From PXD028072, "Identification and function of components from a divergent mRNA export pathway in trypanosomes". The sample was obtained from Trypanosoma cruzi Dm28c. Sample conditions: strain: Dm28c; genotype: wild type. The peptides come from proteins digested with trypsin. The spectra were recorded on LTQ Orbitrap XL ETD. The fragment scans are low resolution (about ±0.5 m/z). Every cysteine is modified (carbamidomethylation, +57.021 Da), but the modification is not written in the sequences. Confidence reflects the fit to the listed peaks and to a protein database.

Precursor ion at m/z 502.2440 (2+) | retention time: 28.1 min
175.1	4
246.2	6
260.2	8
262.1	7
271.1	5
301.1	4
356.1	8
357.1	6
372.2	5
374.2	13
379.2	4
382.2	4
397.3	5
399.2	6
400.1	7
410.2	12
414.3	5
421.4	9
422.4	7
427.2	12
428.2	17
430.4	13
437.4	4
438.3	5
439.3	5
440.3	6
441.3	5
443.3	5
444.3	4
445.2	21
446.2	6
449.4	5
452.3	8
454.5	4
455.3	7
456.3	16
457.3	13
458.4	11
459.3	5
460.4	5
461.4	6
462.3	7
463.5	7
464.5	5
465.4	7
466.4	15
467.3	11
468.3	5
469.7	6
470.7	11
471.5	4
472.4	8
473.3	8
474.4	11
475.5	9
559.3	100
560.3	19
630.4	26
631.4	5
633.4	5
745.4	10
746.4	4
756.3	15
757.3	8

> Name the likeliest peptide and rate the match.
1. SGNDAPSLSR (prob. 99%)

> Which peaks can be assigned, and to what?
y1 +R 175.1, y2 +S 262.1, y4 +SL 462.3, y5 +P 559.3, y6 +A 630.4, y7 +D 745.4, y8^2+ +N 430.4, b4 374.2, b5 +A 445.2, b4-H2O 356.1, b5-H2O 427.2, b5-NH3 428.2, b5 isotope 446.2, y5 isotope 560.3, y6 isotope 631.4, y7 isotope 746.4